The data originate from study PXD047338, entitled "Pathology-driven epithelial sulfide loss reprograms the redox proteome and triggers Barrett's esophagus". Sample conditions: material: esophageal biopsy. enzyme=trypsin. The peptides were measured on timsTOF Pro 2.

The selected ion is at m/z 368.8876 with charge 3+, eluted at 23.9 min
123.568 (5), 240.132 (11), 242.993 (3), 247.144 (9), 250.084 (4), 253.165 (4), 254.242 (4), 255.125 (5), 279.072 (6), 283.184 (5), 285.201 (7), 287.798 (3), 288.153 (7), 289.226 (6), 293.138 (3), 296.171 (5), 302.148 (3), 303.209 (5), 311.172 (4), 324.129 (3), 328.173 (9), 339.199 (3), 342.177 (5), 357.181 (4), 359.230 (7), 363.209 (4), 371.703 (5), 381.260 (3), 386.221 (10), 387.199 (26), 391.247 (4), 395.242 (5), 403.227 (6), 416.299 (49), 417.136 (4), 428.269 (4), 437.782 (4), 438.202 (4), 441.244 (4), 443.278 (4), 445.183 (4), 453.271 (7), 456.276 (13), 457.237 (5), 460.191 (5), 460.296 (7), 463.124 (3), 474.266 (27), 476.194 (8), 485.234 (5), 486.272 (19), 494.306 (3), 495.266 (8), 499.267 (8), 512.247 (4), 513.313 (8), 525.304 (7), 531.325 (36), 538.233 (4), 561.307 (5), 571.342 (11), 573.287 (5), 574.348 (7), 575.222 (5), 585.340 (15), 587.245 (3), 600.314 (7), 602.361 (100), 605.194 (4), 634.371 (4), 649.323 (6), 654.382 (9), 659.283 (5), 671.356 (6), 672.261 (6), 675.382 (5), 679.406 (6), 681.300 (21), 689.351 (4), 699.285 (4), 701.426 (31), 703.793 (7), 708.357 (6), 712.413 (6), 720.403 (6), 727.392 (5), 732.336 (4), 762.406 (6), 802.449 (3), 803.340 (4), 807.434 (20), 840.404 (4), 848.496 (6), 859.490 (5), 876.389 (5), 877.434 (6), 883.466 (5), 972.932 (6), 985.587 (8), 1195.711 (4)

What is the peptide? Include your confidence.
  QKFVADLRK (confident)

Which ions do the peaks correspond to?
240.132 b2-NH3 | 247.144 internal-FV | 285.201 y2-H2O | 303.209 y2 | 363.209 prec-NH3+++ | 386.221 b3-H2O | 387.199 b3-NH3 | 416.299 y3 | 486.272 b4-NH3 | 513.313 y4-H2O | 531.325 y4 | 585.340 y5-NH3 | 602.361 y5 | 671.356 b6-H2O | 689.351 b6 | 701.426 y6 | 802.449 b7 | 848.496 y7

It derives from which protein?
Phosphomannomutase 2 (PMM2, O15305), residues 155 to 163.

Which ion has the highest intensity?
m/z 602.361 is labelled y5, which refers to the last 5 residues (ADLRK), charge 1+.

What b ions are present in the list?
b6 and b7.